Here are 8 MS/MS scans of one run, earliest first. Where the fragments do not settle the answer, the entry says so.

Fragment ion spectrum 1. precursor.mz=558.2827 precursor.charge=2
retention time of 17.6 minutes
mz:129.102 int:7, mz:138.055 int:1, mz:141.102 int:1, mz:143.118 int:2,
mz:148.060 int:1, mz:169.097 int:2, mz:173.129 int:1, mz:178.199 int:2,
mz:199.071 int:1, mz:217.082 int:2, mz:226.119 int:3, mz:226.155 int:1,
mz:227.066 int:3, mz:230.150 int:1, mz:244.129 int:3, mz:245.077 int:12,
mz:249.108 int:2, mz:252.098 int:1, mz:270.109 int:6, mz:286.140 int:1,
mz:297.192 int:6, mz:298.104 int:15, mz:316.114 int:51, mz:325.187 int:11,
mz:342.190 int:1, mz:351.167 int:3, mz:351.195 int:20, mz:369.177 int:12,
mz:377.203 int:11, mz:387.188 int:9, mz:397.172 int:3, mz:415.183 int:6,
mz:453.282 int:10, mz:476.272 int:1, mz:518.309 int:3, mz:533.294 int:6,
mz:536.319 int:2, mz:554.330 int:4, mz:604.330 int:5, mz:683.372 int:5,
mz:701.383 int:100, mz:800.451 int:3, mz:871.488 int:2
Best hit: EDAVPAGVKTE
Conf.: almost certain, 99%
Peak labels:
* 141.102 = internal PA-CO
* 148.060 = y1
* 169.097 = internal PA
* 217.082 = a2
* 226.119 = internal PAG
* 227.066 = b2-H2O
* 230.150 = internal KT
* 245.077 = b2
* 249.108 = y2
* 286.140 = internal DAV
* 298.104 = b3-H2O
* 316.114 = b3
* 325.187 = internal VPAG
* 342.190 = y7-H2O++
* 351.195 = y7++
* 377.203 = y3
* 387.188 = a4
* 397.172 = b4-H2O
* 415.183 = b4
* 453.282 = internal PAGVK
* 476.272 = y4
* 533.294 = y5
* 554.330 = internal PAGVKT
* 604.330 = y6
* 683.372 = y7-H2O
* 701.383 = y7
* 800.451 = y8
* 871.488 = y9

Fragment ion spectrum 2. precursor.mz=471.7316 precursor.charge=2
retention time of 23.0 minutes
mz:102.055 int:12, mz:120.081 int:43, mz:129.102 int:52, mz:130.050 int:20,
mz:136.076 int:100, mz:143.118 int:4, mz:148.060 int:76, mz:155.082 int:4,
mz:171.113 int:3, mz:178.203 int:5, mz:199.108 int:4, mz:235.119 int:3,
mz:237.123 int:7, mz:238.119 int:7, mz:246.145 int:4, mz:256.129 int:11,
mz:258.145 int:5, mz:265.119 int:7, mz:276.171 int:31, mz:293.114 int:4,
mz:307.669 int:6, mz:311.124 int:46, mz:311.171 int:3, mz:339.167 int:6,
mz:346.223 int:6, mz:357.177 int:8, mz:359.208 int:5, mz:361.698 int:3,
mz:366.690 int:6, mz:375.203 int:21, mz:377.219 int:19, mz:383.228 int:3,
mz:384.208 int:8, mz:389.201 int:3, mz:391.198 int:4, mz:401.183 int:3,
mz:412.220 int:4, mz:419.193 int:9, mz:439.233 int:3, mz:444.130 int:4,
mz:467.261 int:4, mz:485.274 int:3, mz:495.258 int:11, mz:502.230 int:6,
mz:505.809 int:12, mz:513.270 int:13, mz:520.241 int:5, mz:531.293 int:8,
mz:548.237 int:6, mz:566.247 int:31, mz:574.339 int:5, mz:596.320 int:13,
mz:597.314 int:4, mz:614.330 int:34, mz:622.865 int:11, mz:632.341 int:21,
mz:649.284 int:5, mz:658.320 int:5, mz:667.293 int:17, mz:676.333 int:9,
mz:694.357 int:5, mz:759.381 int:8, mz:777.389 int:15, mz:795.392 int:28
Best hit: FKTPGTYE
Conf.: highly likely, 90%
Peak labels:
* 102.055 = imm E
* 120.081 = imm F
* 130.050 = y1-H2O
* 136.076 = imm Y
* 148.060 = y1
* 155.082 = internal PG
* 171.113 = internal TP-CO
* 199.108 = internal TP
* 237.123 = internal TY-CO
* 238.119 = internal TPG-H2O
* 256.129 = internal TPG
* 265.119 = internal TY
* 276.171 = b2
* 293.114 = y2-H2O
* 307.669 = b6-H2O++
* 311.124 = y2
* 357.177 = internal TPGT
* 359.208 = b3-H2O
* 377.219 = b3
* 389.201 = b7-H2O++
* 419.193 = internal PGTY
* 531.293 = b5
* 548.237 = y5-H2O
* 566.247 = y5
* 614.330 = b6-H2O
* 632.341 = b6
* 649.284 = y6-H2O
* 667.293 = y6
* 777.389 = b7-H2O

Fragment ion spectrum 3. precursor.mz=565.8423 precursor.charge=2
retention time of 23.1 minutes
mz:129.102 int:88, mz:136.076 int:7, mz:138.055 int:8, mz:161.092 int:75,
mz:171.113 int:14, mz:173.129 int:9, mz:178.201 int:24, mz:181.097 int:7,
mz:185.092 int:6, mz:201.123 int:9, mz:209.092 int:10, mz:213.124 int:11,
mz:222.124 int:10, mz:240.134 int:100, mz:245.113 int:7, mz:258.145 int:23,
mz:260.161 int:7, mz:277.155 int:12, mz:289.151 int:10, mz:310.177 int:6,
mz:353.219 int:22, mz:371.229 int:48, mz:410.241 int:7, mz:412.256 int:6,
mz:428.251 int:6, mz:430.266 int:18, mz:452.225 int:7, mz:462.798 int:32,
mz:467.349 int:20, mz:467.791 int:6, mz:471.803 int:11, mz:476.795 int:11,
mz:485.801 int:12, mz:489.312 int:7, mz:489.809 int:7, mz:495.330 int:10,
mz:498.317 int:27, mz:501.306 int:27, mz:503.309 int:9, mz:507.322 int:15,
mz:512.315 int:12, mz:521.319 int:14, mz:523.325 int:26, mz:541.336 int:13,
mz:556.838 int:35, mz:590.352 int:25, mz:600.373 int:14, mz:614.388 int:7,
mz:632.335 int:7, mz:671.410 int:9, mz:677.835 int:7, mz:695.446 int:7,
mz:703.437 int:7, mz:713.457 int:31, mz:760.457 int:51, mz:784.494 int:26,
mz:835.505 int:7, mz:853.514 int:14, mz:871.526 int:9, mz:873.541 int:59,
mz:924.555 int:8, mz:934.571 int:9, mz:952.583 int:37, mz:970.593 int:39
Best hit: EKLGIKTTVAA
Conf.: almost certain, 99%
Peak labels:
* 161.092 = y2
* 171.113 = internal LG
* 173.129 = internal TV-CO
* 201.123 = internal TV
* 240.134 = b2-H2O
* 258.145 = b2
* 260.161 = y3
* 353.219 = b3-H2O
* 371.229 = b3
* 410.241 = b4-H2O
* 428.251 = b4
* 430.266 = internal KTTV
* 476.795 = b9-H2O++
* 485.801 = b9++
* 512.315 = b10-H2O++
* 521.319 = b10++
* 523.325 = b5-H2O
* 541.336 = b5
* 556.838 = precursor-H2O++
* 590.352 = y6
* 703.437 = y7
* 760.457 = y8
* 853.514 = b8-H2O
* 871.526 = b8
* 873.541 = y9
* 952.583 = b9-H2O
* 970.593 = b9

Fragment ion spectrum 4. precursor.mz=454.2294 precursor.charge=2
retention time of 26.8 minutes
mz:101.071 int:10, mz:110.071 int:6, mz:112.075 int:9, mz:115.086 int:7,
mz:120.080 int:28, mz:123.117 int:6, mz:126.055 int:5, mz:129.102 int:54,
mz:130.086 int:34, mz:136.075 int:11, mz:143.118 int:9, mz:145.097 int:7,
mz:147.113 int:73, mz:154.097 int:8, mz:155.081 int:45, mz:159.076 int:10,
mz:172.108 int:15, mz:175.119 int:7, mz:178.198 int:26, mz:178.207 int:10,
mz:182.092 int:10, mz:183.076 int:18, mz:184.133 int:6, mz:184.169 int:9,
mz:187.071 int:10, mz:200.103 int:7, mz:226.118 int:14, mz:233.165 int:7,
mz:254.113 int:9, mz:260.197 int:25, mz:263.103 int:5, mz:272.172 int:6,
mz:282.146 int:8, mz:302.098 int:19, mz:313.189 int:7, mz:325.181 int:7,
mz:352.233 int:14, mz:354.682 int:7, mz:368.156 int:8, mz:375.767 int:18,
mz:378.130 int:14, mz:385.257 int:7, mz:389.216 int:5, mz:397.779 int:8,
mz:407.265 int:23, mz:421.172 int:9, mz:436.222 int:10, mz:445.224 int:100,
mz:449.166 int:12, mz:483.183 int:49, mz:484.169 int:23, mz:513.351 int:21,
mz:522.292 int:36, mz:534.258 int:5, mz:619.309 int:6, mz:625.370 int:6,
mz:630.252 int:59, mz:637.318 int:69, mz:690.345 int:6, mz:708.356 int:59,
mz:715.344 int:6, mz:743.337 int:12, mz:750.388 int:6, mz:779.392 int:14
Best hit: QAADDFIK
Conf.: almost certain, 99%
Peak labels:
* 101.071 = a1
* 120.080 = imm F
* 129.102 = y1-H2O
* 130.086 = y1-NH3
* 147.113 = y1
* 159.076 = internal AD-CO
* 172.108 = a2
* 182.092 = b2-H2O
* 183.076 = b2-NH3
* 187.071 = internal AD
* 200.103 = b2
* 254.113 = b3-NH3
* 260.197 = y2
* 263.103 = internal DF
* 302.098 = internal ADD
* 354.682 = y6++
* 368.156 = b4-H2O
* 378.130 = internal DDF
* 407.265 = y3
* 445.224 = precursor-H2O++
* 449.166 = internal ADDF
* 483.183 = b5-H2O
* 484.169 = b5-NH3
* 522.292 = y4
* 619.309 = y5-H2O
* 630.252 = b6-H2O
* 637.318 = y5
* 690.345 = y6-H2O
* 708.356 = y6
* 743.337 = b7-H2O
* 779.392 = y7

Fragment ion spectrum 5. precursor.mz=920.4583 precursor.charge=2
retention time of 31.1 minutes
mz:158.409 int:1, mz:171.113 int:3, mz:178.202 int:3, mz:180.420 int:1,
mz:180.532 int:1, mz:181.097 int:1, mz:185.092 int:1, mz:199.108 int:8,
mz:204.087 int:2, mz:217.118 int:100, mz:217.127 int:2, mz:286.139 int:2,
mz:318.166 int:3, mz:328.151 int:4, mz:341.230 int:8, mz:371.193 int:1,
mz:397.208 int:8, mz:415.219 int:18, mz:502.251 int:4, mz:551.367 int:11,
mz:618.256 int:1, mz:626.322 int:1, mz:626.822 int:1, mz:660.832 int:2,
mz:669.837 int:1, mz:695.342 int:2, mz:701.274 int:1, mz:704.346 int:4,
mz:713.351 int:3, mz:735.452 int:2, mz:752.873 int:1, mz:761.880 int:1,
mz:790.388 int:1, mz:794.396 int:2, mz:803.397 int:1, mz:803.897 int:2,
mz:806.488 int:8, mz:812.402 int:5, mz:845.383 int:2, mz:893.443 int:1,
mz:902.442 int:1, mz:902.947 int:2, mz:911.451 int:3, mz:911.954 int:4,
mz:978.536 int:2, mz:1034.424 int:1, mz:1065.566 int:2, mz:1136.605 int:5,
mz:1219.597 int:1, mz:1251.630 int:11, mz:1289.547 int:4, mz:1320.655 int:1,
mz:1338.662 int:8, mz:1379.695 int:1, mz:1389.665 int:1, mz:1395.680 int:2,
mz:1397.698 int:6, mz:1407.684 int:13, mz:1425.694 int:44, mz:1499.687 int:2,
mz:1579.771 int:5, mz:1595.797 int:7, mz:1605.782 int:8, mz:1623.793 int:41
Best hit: unidentified

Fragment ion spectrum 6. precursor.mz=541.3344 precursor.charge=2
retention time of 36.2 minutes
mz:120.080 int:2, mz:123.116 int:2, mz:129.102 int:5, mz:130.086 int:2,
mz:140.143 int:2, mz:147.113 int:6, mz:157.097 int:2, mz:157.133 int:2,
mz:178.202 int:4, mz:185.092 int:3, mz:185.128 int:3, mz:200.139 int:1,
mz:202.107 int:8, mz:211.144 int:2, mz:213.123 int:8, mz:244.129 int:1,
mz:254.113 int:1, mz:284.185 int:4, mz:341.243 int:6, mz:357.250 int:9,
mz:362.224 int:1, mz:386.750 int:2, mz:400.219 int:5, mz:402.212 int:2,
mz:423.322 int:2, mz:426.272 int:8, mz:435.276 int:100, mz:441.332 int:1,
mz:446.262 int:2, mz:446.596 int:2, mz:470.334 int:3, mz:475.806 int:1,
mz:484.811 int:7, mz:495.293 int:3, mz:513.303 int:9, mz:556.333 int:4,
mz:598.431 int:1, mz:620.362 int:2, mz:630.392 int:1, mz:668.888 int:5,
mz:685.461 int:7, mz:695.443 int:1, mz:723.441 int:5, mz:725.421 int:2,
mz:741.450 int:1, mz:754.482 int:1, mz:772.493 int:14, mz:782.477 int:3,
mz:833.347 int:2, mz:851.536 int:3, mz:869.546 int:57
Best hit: (+42.01)-AVPSSKLPLK
Conf.: almost certain, 99%
Peak labels:
* 129.102 = y1-H2O
* 130.086 = y1-NH3
* 147.113 = y1
* 157.097 = internal PS-CO
* 185.092 = internal PS
* 185.128 = a2
* 211.144 = internal LP
* 213.123 = b2
* 357.250 = y3
* 386.750 = y7++
* 400.219 = internal PSSK
* 426.272 = y8-H2O++
* 435.276 = y8++
* 470.334 = y4
* 475.806 = y9-H2O++
* 484.811 = y9++
* 513.303 = internal PSSKL
* 598.431 = y5
* 685.461 = y6
* 725.421 = b7
* 754.482 = y7-H2O
* 772.493 = y7
* 851.536 = y8-H2O
* 869.546 = y8

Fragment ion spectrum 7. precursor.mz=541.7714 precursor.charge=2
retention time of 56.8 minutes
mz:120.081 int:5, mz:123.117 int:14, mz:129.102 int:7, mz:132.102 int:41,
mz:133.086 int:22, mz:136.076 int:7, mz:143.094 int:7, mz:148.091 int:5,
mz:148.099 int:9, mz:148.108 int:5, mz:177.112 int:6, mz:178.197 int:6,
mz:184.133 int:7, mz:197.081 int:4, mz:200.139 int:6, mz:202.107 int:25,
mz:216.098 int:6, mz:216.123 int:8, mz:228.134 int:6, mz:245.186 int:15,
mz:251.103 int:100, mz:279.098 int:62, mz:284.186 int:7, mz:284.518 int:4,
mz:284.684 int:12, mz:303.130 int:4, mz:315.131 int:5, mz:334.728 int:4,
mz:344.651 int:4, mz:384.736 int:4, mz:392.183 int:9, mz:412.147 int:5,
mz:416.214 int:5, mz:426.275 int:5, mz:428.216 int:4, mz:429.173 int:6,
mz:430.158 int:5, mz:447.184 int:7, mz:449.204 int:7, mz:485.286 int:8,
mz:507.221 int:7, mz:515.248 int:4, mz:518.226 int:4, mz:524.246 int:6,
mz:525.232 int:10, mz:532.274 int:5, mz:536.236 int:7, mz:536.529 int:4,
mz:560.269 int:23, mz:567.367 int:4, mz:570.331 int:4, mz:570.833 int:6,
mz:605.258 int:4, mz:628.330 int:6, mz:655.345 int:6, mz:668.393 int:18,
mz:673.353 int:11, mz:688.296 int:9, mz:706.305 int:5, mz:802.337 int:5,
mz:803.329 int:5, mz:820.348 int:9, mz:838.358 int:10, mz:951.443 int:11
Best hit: DYIGSSTNLI
Conf.: highly likely, 95%
Peak labels:
* 132.102 = y1
* 136.076 = imm Y
* 200.139 = internal NL-CO
* 216.098 = internal TN
* 228.134 = internal NL
* 245.186 = y2
* 251.103 = a2
* 279.098 = b2
* 303.130 = internal STN
* 392.183 = b3
* 416.214 = internal STNL
* 449.204 = b4
* 518.226 = b5-H2O
* 536.236 = b5
* 605.258 = b6-H2O
* 673.353 = y7-H2O
* 706.305 = b7-H2O
* 820.348 = b8-H2O
* 838.358 = b8
* 951.443 = b9

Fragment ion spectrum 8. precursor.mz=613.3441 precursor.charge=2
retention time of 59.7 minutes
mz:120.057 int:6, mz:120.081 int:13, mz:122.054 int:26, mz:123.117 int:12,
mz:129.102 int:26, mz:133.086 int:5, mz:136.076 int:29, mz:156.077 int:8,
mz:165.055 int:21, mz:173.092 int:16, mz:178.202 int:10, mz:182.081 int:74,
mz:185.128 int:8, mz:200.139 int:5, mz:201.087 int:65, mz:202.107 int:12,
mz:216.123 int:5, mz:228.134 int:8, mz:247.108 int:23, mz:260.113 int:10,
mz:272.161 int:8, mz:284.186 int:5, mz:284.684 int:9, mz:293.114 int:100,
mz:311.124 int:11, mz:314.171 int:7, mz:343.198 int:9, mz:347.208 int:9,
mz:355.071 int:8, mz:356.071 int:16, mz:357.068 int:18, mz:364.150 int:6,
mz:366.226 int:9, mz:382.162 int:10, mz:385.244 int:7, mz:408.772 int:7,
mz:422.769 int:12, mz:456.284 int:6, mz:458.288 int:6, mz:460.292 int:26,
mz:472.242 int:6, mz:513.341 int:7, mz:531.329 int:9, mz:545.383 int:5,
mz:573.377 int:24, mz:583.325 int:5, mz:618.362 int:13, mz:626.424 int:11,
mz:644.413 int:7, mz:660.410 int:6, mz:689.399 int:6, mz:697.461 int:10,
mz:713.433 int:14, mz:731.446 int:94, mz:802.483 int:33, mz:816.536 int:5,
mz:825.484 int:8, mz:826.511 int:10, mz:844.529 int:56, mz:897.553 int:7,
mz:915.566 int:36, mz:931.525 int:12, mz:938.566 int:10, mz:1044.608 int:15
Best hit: FAKIISAIAEY
Conf.: almost certain, 99%
Peak labels:
* 120.081 = imm F
* 136.076 = imm Y
* 173.092 = internal AE-CO
* 182.081 = y1
* 185.128 = internal AI
* 200.139 = internal AK
* 201.087 = internal AE
* 272.161 = internal ISA
* 293.114 = y2-H2O
* 311.124 = y2
* 314.171 = internal IAE
* 343.198 = internal SAIA
* 347.208 = b3
* 364.150 = y3-H2O
* 366.226 = b7++
* 382.162 = y3
* 385.244 = internal IISA
* 422.769 = b8++
* 458.288 = b9++
* 460.292 = b4
* 545.383 = a5
* 573.377 = b5
* 660.410 = b6
* 713.433 = b7-H2O
* 731.446 = b7
* 816.536 = a8
* 844.529 = b8
* 897.553 = b9-H2O
* 915.566 = b9
* 1044.608 = b10

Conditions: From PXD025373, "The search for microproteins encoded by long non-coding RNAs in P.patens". The sample was sourced from Physcomitrium patens. Peptidomic mass spectrometry of the moss Physcomitrella patens was used to validate translation of small open reading frames predicted in long non-coding RNAs. Endogenous peptide extraction as described previously; LC-MS/MS on a Q Exactive HF. Recorded for this sample: material: gametophore; extract: endogenous peptides. Enzyme: none (no digestion step). Peptides were fragmented with HCD and the spectra were recorded on Q Exactive HF.